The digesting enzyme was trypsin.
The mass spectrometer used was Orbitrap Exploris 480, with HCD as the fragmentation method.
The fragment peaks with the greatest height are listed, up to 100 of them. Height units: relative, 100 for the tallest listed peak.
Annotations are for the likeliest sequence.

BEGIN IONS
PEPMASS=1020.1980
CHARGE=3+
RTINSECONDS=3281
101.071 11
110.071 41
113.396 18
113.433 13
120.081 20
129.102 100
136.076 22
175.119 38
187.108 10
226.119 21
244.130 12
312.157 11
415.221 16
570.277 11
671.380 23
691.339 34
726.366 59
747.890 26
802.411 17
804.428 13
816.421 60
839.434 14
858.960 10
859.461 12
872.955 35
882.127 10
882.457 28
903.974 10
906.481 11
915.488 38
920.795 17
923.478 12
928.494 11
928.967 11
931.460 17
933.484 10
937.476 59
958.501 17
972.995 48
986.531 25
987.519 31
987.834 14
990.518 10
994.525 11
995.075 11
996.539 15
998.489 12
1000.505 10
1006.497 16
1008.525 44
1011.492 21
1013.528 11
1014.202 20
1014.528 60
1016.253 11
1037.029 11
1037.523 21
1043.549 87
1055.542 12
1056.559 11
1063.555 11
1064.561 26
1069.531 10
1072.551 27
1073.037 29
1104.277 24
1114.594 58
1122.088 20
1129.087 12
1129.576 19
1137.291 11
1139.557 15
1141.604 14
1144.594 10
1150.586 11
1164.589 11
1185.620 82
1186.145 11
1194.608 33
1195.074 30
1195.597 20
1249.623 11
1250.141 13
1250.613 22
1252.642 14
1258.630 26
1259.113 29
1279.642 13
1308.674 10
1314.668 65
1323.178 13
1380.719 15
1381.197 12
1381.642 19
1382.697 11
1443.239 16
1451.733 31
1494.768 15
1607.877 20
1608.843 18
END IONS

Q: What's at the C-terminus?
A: Arginine (R)

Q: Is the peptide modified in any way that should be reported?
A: None to report.

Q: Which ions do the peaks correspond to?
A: 1043.549 = y10, 1185.620 = y12, 1314.668 = y13, 1014.528 = precursor-NH3 3+, 816.421 = y7, 726.366 = y14 2+, 937.476 = b16 2+, 1114.594 = y11, 972.995 = b17 2+, 1008.525 = b18 2+, 110.071 = imm(H), 915.488 = y8, 175.119 = y1, 872.955 = b15 2+, 691.339 = b12 2+, 1194.608 = y22 2+, 1451.733 = y14, 987.519 = y19-NH3 2+, 1072.551 = b20 2+, 1258.630 = y23 2+, 747.890 = b13 2+, 1064.561 = y20 2+, 986.531 = y9, 671.380 = b6, 1037.523 = b19 2+ 13C, 1014.202 = precursor-H2O 3+, 1122.088 = b21 2+, 1607.877 = b14, 931.460 = b8, 802.411 = b7, 415.221 = b4, 1494.768 = b13, 1139.557 = b10, 1252.642 = b11, 1141.604 = b22-H2O 2+, 839.434 = y16 2+, 804.428 = b14 2+, 1250.141 = y23-NH3 2+, 1129.087 = y21 2+, 1055.542 = y20-H2O 2+, 244.130 = internal DK, 101.071 = imm(Q), 570.277 = b10 2+, 1063.555 = b20-H2O 2+, 1249.623 = y23-H2O 2+, 1150.586 = b22 2+, 928.967 = b16-NH3 2+, 1037.029 = b19 2+, 903.974 = y17 2+, 187.108 = b2

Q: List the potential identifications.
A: VSLDKQMEHAIELLHEAAGAVGQELVDR (prob. 0.99)

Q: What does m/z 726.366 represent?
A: The ion at m/z 726.366 is y14 2+, corresponding to the last 14 residues (HEAAGAVGQELVDR), charge 2+.